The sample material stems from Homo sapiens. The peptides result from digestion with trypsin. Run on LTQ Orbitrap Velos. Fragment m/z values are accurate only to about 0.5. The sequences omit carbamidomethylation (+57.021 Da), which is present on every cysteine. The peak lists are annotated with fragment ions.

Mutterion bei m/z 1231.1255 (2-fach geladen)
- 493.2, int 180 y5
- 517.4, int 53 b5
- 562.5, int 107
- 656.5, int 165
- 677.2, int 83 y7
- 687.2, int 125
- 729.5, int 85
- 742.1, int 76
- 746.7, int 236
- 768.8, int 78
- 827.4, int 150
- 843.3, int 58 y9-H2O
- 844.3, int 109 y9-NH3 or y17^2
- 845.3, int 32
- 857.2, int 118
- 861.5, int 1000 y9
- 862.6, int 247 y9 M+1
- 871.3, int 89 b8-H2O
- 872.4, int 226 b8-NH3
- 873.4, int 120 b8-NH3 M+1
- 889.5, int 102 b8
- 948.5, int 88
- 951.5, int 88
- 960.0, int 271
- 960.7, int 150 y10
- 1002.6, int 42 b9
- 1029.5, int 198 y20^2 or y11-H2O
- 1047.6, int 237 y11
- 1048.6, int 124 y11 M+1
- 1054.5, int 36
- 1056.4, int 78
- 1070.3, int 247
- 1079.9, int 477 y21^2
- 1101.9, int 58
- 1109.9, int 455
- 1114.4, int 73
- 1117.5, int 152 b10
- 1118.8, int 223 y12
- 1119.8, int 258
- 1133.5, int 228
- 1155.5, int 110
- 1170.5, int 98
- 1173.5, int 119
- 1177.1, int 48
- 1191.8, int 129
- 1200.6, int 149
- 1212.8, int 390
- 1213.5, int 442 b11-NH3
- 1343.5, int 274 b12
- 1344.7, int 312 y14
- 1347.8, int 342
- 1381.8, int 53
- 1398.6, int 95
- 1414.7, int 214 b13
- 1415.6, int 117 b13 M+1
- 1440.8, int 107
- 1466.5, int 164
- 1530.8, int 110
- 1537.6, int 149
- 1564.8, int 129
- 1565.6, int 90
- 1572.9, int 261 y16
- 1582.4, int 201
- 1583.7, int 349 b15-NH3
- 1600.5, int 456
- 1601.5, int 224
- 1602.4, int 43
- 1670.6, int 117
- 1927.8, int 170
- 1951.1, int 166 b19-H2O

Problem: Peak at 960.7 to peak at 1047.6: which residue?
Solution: The difference is 86.9, which corresponds to serine (S), residue mass 87.0.

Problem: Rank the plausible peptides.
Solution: TSNTLEKDLDLLASVPSPSSSGSR
Match probability: 99%
Alternatives: n/a

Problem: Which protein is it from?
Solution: Stromal membrane-associated protein 2 (SMAP2, Q8WU79), residues 203 to 226.